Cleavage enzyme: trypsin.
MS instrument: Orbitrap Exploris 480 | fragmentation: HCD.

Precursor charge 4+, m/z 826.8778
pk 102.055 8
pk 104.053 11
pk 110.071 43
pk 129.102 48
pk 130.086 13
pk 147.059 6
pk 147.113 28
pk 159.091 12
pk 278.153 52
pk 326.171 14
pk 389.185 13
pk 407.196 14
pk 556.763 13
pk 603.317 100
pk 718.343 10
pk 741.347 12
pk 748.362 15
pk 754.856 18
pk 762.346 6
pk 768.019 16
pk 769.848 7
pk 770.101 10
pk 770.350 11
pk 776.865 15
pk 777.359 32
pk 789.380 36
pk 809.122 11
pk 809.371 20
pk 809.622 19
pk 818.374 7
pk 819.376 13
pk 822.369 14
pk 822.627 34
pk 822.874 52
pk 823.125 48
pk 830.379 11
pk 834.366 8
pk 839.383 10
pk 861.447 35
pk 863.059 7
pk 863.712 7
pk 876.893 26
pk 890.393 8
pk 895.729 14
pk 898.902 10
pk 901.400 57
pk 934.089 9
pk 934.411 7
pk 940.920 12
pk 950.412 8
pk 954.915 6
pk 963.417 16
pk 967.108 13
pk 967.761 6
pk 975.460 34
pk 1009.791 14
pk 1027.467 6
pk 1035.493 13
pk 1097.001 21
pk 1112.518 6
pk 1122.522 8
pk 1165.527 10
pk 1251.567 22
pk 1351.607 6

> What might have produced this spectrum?
VEDRTFIC(+71.04)SEKEEDAGPTNHWADPVEMK
P(correct): 90%

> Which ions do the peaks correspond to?
- 102.055: immonium E
- 104.053: immonium M
- 110.071: immonium H
- 129.102: y1-H2O
- 130.086: y1-NH3
- 147.113: y1
- 159.091: immonium W
- 278.153: y2
- 326.171: int. PVE
- 389.185: y3-H2O
- 407.196: y3
- 556.763: y9++
- 603.317: y5
- 718.343: y6
- 741.347: y13++
- 748.362: b6
- 754.856: b12++
- 769.848: y26++++
- 770.101: y26++++ isotope
- 770.350: y26++++ 2nd isotope
- 776.865: y14++
- 777.359: b20+++
- 789.380: y7
- 819.376: b13++
- 822.369: precursor-H2O++++
- 822.627: precursor-NH3++++
- 822.874: precursor-NH3++++ isotope
- 823.125: precursor-NH3++++ 2nd isotope
- 839.383: b21+++
- 861.447: b7
- 863.059: b22+++
- 876.893: b14++
- 890.393: y16-NH3++
- 898.902: y16++
- 901.400: b23+++
- 940.920: b16++
- 954.915: y17-NH3++
- 963.417: y17++
- 975.460: y8
- 1009.791: b26+++
- 1027.467: y18++
- 1035.493: b8
- 1097.001: b19++
- 1112.518: y9
- 1122.522: b9
- 1165.527: b20++
- 1251.567: b10
- 1351.607: b23++